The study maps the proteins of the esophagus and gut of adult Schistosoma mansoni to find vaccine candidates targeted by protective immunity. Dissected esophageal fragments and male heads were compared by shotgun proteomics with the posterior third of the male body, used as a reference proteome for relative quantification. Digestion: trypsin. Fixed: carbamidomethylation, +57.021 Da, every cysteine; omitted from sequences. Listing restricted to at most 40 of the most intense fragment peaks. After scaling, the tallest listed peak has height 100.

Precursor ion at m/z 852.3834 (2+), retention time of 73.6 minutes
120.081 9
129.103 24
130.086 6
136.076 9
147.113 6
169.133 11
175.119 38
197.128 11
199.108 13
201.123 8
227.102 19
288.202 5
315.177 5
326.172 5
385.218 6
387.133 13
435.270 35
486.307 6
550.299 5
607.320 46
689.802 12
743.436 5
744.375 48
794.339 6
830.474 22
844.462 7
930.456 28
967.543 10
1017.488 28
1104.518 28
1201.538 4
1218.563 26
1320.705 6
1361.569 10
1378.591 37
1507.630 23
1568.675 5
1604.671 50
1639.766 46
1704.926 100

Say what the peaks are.
  175.119 y1
  288.202 y2
  435.270 y3
  550.299 y4
  607.320 y5
  744.375 y6
  930.456 y7
  1017.488 y8
  1104.518 y9
  1218.563 y10
  1378.591 y11
  689.802 y11^2+
  1507.630 y12
  197.128 b2
  326.172 b3
  1201.538 y10-NH3
  1361.569 y11-NH3
  794.339 y13-NH3^2+
  169.133 a2
  199.108 internal PE-CO
  227.102 internal PE
  387.133 internal PEC
  120.081 imm F

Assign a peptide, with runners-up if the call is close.
#1 VPECNSSWHGDFIR: 0.99

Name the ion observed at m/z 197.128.
It is b2 at m/z 197.128: the first 2 residues (VP), charge 1+.

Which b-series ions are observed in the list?
b2 and b3.

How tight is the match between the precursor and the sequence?
That is an error of 0.0 ppm, since the calculated m/z is 852.3834.

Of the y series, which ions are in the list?
y1, y2, y3, y4, y5, y6, y7, y8, y9, y10, y11 and y12.